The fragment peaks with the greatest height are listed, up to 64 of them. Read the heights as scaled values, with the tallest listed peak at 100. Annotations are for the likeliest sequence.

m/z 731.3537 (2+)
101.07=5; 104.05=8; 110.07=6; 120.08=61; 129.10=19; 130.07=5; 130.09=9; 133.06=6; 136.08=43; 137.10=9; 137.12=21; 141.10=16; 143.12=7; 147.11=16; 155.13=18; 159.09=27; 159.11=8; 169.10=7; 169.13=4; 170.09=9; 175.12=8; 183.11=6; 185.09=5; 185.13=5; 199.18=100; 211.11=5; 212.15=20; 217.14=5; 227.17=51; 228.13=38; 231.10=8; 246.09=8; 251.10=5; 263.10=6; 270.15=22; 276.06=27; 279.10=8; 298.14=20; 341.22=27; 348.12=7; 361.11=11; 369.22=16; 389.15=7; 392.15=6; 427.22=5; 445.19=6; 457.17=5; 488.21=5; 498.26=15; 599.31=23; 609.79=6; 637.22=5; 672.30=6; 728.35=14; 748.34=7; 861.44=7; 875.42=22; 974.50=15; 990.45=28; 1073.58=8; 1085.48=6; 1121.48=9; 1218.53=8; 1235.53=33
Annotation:
mz,ion
155.13,y1
270.15,y2
369.22,y3
498.26,y4
599.31,y5
728.35,y6
875.42,y7
990.45,y8
1121.48,y9
1235.53,y10
227.17,b2
341.22,b3
137.12,y1-H2O
199.18,a2
228.13,internal LN
231.10,internal ET
246.09,internal NM
263.10,internal DF
392.15,internal DFE
445.19,internal TEVD
104.05,immonium M
120.08,immonium F
Interpretation: ILNMDFETEVDK[Label:13C(6)15N(2)] [99%]
Mods: a heavy SILAC label on K12
Bonds covered: 10 of 11
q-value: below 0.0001
Protein: Probable ATP-dependent RNA helicase DDX47 (DDX47, Q9H0S4)
Species: Homo sapiens
Stretches of unproven order: none

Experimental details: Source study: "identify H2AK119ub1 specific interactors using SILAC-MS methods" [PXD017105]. Sample origin: Homo sapiens. Experimental condition: strain: HEK293T; material: nuclear extract pull-down; extract: mononucleosome pull-down, in-gel digest; bait: H2AK119ub1 mononucleosome and unmodified H2A mononucleosome mixed. Protein cleavage by trypsin. For these measurements the instrument was Q Exactive and fragmentation was done by HCD.